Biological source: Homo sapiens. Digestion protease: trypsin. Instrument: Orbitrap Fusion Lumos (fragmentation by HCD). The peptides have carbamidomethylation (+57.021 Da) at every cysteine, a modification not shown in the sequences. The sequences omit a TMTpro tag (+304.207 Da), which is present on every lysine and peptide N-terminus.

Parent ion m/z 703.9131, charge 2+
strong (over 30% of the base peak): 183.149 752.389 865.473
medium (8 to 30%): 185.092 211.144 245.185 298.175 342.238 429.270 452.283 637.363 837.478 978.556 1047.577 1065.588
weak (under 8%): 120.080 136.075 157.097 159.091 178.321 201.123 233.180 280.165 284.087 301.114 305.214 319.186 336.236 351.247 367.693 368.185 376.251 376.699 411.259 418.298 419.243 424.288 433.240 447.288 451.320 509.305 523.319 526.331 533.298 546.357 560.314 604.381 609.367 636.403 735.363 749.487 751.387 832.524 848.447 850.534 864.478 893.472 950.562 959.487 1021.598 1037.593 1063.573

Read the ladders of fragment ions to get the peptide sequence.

The precursor's neutral mass is 1405.812 Da, given m/z 703.9131 and charge 2+.

Here is the y series, read from the C-terminus and starting from water plus a proton (19.018):
y2 245.185: +226.167 = possibly L/I + L/I
y3 342.238: +97.053 = P
y4 429.270: +87.032 = S
Delta (MH+ - last y): 977.55 = unidentified residues

The b-ion series, read from the N-terminus, with a start of 1.007 (one proton):
b1 452.283: +451.276 = F with the terminal +304.21
b2 509.305: +57.022 = G
b3 637.363: +128.058 = Q
b4 752.389: +115.026 = D
b5 865.473: +113.084 = L/I
b6 978.556: +113.083 = L/I
b7 1065.588: +87.032 = S
Last b ion to whole peptide (MH+, less water): 323.22 = unidentified residues

Combined: FGQDLLSP(226.167 Da). These steps give only the mass of each gap. Any L could be I.

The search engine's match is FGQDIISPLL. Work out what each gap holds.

226.167 = LL (calculated 226.168)
The whole peptide comes to 1405.814 Da, against 1405.812 measured.

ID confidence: high, 99%
Fragment matches: 120.080 -> imm F, 157.097 -> SP-CO internal, 183.149 -> PL-CO internal, 185.092 -> SP internal, 201.123 -> IS internal, 211.144 -> PL internal, 245.185 -> y2, 280.165 -> ISP-H2O internal, 298.175 -> ISP internal, 301.114 -> GQD internal, 305.214 -> whole tag, 342.238 -> y3, 411.259 -> y4-H2O, 424.288 -> a1, 429.270 -> y4, 452.283 -> b1, 509.305 -> b2, 609.367 -> a3, 637.363 -> b3, 735.363 -> b4-NH3, 752.389 -> b4, 837.478 -> a5, 848.447 -> b5-NH3, 865.473 -> b5, 950.562 -> a6, 978.556 -> b6, 1037.593 -> a7, 1047.577 -> b7-H2O, 1065.588 -> b7